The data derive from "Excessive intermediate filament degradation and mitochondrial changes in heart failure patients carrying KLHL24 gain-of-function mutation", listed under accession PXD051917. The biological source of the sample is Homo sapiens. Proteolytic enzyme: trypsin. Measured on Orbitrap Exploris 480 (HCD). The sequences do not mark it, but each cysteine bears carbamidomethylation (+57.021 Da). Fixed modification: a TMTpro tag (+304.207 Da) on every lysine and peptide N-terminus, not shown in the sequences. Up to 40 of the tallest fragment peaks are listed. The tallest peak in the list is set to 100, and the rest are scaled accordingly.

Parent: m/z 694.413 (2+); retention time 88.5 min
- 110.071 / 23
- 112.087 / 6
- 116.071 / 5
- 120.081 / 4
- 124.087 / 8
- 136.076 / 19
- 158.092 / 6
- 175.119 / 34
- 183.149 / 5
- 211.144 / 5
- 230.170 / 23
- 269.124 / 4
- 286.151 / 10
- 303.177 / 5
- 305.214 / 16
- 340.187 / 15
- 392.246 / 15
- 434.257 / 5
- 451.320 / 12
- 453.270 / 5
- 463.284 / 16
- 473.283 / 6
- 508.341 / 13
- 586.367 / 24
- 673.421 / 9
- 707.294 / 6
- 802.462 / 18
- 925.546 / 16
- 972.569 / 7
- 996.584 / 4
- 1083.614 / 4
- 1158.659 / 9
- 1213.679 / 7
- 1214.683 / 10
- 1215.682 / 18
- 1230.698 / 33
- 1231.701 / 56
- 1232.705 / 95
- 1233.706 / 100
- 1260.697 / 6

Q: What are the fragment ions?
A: 112.09 is imm(R-NH3), 158.09 is y1-NH3, 175.12 is y1, 286.15 is y2-NH3, 303.18 is y2, 305.21 is intact tag, 340.19 is int. PLE, 392.25 is b1, 453.27 is int. PLEI, 463.28 is b2, 473.28 is y4, 586.37 is y5, 673.42 is b4, 802.46 is b5, 925.55 is y8, 972.57 is b7, 996.58 is y9

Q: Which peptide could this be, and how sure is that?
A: SAPLEIGLQR [0.99]

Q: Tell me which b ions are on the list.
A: b1, b2, b4, b5 and b7.

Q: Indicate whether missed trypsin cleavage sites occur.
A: None present.

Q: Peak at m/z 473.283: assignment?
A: The peak at m/z 473.283 belongs to y4, i.e. the last 4 residues (GLQR), charge 1+.